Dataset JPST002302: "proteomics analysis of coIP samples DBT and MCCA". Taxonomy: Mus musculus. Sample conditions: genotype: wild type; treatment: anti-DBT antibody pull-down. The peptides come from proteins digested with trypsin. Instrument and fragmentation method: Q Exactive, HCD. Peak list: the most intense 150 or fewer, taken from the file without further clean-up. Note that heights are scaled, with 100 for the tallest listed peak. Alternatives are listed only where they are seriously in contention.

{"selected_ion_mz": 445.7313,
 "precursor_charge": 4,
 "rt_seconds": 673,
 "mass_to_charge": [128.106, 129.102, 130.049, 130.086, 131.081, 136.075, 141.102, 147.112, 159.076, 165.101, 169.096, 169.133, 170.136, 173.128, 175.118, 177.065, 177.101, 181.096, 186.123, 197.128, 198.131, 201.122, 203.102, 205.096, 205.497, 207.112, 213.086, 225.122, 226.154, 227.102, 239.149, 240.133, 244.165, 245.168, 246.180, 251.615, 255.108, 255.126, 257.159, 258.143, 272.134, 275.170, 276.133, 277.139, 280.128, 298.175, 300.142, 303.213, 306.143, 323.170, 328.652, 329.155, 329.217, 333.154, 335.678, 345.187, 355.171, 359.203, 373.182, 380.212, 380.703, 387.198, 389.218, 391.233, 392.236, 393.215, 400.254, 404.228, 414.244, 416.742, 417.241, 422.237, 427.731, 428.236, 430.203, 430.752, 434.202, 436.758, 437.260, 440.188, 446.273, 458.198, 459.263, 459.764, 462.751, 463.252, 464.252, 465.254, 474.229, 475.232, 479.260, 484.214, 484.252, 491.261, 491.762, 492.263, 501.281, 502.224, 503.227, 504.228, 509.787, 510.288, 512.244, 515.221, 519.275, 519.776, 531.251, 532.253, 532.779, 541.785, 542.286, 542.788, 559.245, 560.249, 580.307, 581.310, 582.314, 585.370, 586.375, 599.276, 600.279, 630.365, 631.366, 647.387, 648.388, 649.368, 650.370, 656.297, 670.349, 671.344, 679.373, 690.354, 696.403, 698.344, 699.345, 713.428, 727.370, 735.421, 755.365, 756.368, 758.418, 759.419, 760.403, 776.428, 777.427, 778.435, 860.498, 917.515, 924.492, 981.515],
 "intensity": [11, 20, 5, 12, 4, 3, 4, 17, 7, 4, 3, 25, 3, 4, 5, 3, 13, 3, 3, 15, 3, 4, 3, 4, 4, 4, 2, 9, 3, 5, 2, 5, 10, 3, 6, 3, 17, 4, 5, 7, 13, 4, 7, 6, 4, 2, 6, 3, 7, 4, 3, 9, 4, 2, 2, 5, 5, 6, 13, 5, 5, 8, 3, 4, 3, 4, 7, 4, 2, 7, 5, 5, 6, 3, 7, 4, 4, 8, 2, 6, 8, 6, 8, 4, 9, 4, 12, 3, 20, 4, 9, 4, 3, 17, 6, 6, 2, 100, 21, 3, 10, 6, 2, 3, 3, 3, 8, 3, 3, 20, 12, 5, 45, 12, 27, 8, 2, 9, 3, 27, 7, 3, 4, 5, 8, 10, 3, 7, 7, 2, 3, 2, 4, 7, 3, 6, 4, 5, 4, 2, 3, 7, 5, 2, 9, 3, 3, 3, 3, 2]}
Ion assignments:
- y1 +K, 147.112
- y2 +V, 246.180
- y3 +M[Oxidation], 393.215
- y4 +A, 464.252
- y5 +K[Carbamidomethyl], 649.368
- y6 +Q, 777.427
- y6^2+, 389.218
- y7 +F, 924.492
- y7^2+, 462.751
- y8 +G, 981.515
- y8^2+, 491.261
- y9^2+ +T, 541.785
- b2 +DR, 272.134
- b3 +T, 373.182
- b4 +E, 502.224
- b4^2+, 251.615
- b5 +P, 599.276
- b5^2+, 300.142
- b6 +V, 698.344
- b13^3+, 512.244
- y1-H2O, 129.102
- y1-NH3, 130.086
- y3-CH4SO, 329.217
- y4-CH4SO, 400.254
- y5-CH4SO, 585.370
- y6-CH4SO, 713.428
- y6-NH3, 760.403
- y6-NH3^2+, 380.703
- y7-CH4SO, 860.498
- y7-CH4SO^2+, 430.752
- y8-CH4SO, 917.515
- y8-CH4SO^2+, 459.263
- y9-CH4SO^2+, 509.787
- y9-H2O^2+, 532.779
- b2-NH3, 255.108
- b3-H2O, 355.171
- b4-H2O, 484.214
- a3, 345.187
- a4, 474.229
- a6, 670.349
- internal-VTG-H2O, 240.133
- internal-VTG, 258.143
- internal-PVT, 298.175
- internal-TGF, 306.143
- internal-GFQ, 333.154
- internal-RTE, 387.198
- internal-TGFQ, 434.202
- internal-RTEP, 484.252
- internal-QK[Carbamidomethyl]AM[Oxidation], 532.253
- y8-CH4SO^2+ M+1, 459.764
- y7^2+ M+1, 463.252
- y4 M+1, 465.254
- a4 M+1, 475.232
- y8^2+ M+1, 491.762
- y8^2+ M+2, 492.263
- b4 M+1, 503.227
- b4 M+2, 504.228
- y9-CH4SO^2+ M+1, 510.288
- y9^2+ M+1, 542.286
- y9^2+ M+2, 542.788
- y5-CH4SO M+1, 586.375
- b5 M+1, 600.279
- y5 M+1, 650.370
- b6 M+1, 699.345
- y6 M+1, 778.435
First choice: DRTEPVTGFQK[Carbamidomethyl]AM[Oxidation]VK (0.90)
Precursor error: -1.4 ppm
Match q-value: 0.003
Protein: Lipoamide acyltransferase component of branched-chain alpha-keto acid dehydrogenase complex, mitochondrial (Dbt, P53395)
Species: Mus musculus
Measured neutral mass: 1778.896 Da